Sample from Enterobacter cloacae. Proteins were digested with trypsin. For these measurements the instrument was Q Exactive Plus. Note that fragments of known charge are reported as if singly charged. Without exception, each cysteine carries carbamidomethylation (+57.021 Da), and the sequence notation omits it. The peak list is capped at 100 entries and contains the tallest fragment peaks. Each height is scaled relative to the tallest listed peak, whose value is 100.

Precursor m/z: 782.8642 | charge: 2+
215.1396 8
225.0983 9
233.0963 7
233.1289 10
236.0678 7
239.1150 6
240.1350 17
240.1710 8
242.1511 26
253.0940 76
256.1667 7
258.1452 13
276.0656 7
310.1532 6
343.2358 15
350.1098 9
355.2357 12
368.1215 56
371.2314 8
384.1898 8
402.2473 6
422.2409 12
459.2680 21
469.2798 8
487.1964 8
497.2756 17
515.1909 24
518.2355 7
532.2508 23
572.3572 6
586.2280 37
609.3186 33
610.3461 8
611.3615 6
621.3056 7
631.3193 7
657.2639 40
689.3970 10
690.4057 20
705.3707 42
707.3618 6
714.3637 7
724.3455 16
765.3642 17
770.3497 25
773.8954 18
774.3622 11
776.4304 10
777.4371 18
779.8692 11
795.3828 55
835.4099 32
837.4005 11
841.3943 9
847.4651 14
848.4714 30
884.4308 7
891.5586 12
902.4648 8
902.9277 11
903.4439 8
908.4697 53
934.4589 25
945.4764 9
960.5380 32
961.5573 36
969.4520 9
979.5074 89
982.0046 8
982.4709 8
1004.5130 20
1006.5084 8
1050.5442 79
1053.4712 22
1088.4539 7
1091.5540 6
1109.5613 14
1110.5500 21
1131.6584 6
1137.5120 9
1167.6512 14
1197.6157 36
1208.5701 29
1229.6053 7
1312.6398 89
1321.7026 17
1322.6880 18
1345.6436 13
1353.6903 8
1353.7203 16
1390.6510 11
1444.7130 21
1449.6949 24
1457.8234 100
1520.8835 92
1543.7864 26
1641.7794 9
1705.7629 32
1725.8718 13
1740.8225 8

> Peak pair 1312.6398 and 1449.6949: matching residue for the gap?
Peak-to-peak difference 137.0551; matches histidine (H), residue mass 137.0589.

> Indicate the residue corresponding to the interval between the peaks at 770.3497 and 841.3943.
A residue mass of 71.0371, that of alanine (A), matches the observed gap of 71.0446.

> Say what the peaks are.
609.3186 → y5
724.3455 → y6 +D
795.3828 → y7 +A
908.4697 → y8 +I
979.5074 → y9 +A
1050.5442 → y10 +A
1197.6157 → y11 +F
1312.6398 → y12 +D
1449.6949 → y13 +H
253.0940 → b2 +DH
368.1215 → b3 +D
515.1909 → b4 +F
586.2280 → b5 +A
657.2639 → b6 +A
770.3497 → b7 +I
841.3943 → b8 +A
350.1098 → b3-H2O
225.0983 → a2
487.1964 → a4
256.1667 → int. AAI

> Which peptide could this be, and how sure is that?
DHDFAAIADFGMVR [confident, 99%]

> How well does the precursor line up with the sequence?
The theoretical m/z is 782.8643, which gives an error of -0.1 ppm.

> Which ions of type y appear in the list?
y5, y6, y7, y8, y9, y10, y11, y12 and y13.

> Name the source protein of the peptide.
Purine nucleoside phosphorylase DeoD-type (deoD, A0A144DXX3), residues 123 to 136; number of other genes with the same peptide: 1.